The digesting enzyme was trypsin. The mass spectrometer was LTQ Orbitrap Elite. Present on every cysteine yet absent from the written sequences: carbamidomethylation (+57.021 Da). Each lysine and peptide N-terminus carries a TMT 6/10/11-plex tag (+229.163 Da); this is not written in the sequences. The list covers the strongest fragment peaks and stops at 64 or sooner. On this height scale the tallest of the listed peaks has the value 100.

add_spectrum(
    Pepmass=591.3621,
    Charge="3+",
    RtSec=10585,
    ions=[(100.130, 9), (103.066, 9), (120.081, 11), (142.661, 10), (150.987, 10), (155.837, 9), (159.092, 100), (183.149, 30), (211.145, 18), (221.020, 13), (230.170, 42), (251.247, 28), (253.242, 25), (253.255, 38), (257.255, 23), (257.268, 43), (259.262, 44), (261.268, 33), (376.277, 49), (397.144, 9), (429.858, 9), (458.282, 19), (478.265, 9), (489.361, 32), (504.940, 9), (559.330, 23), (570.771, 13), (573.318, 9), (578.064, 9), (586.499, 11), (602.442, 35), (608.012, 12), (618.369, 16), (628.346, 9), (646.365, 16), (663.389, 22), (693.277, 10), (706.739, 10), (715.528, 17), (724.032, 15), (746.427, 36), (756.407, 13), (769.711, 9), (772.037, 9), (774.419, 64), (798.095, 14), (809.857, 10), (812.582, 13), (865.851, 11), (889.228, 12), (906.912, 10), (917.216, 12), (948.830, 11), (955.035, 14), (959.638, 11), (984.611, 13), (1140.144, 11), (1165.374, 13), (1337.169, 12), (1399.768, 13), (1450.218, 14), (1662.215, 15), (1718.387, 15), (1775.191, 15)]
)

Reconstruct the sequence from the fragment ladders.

Since the precursor at m/z 591.3621 has charge 3+, its neutral mass is 1771.064 Da.

y ions read from the C-terminal end; the starting point is water plus a proton (19.018):
y1 376.277: +357.259 = K(+229.16)
y2 489.361: +113.084 = L/I
y3 602.442: +113.081 = L/I
y4 715.528: +113.086 = L/I
y5 812.582: +97.054 = P
Last y -> MH+ (whole peptide): 959.49 = residues not identified by this step

The b ladder begins at 1.007 (a proton) and is read from the N-terminus:
b2 458.282: +457.275 = possibly D + L/I, or E + V, or M + P, after taking off the terminal +229.16
b3 559.330: +101.048 = T
b4 646.365: +87.035 = S
b5 774.419: +128.054 = Q

b 774.419 plus y 812.582 differs from the neutral mass plus two protons by 186.08 = W

What the steps support is <gap 457.275>TSQWPLLLK; they leave the rest open. L stands for leucine or isoleucine, which have the same mass.

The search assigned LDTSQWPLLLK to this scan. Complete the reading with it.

457.275 Da is (+229.16)-LD, whose residues add up to 457.274.
Calculated mass 1771.065 Da; observed 1771.064 Da.

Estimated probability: 0.99
Annotated peaks:
mz,ion
159.092,W immonium
230.170,whole tag
376.277,y1
458.282,b2
489.361,y2
559.330,b3
602.442,y3
618.369,a4
628.346,b4-H2O
646.365,b4
715.528,y4
746.427,a5
756.407,b5-H2O
774.419,b5
812.582,y5